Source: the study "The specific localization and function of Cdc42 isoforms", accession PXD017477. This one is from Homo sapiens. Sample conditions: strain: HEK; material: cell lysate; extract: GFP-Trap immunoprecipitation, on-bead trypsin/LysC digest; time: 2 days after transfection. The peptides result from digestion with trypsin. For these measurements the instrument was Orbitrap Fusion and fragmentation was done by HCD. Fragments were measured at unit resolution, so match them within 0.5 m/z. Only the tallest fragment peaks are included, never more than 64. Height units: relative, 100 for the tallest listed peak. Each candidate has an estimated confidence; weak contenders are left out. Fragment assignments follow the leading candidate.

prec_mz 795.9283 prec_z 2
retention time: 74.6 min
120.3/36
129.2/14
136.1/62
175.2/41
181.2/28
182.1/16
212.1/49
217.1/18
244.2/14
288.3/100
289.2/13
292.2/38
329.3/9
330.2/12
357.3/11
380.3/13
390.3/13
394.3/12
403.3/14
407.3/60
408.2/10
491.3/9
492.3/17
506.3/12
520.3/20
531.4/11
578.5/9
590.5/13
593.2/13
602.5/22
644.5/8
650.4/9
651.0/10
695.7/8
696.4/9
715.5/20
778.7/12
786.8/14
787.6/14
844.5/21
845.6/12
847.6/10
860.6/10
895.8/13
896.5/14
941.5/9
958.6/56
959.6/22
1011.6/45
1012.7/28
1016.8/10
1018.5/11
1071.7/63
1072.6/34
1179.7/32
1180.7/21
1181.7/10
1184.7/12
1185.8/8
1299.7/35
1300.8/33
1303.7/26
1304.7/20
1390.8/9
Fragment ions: 175.2 y(1)+ +R, 288.3 y(2)+ +I, 403.3 y(3)+ +D, 531.4 y(4)+ +K, 602.5 y(5)+ +A, 715.5 y(6)+ +I, 844.5 y(7)+ +E, 958.6 y(8)+ +N, 1071.7 y(9)+ +L, 1184.7 y(10)+ +I, 593.2 y(10)++, 1299.7 y(11)+ +D, 650.4 y(11)++, 292.2 b(2)+ +YQ, 407.3 b(3)+ +D, 520.3 b(4)+ +I, 1303.7 b(11)+, 941.5 y(8)-NH3+, 390.3 b(3)-NH3+, 492.3 a(4)+, 786.8 precursor-H2O++, 408.2 b(3)+ iso1, 845.6 y(7)+ iso1, 959.6 y(8)+ iso1, 1072.6 y(9)+ iso1, 1185.8 y(10)+ iso1, 1300.8 y(11)+ iso1, 1304.7 b(11)+ iso1
Top hit: YQDILNEIAKDIR (very strong, 99%)
Calculated monoisotopic mass: 1589.8413 Da | Cleavages seen: 11 of 12 | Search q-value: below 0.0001 | Source protein: Ras GTPase-activating-like protein IQGAP2 (IQGAP2, Q13576) | Residues: 1393-1405 | Organism: Homo sapiens | Residues whose order the peaks leave open: Y1-Q2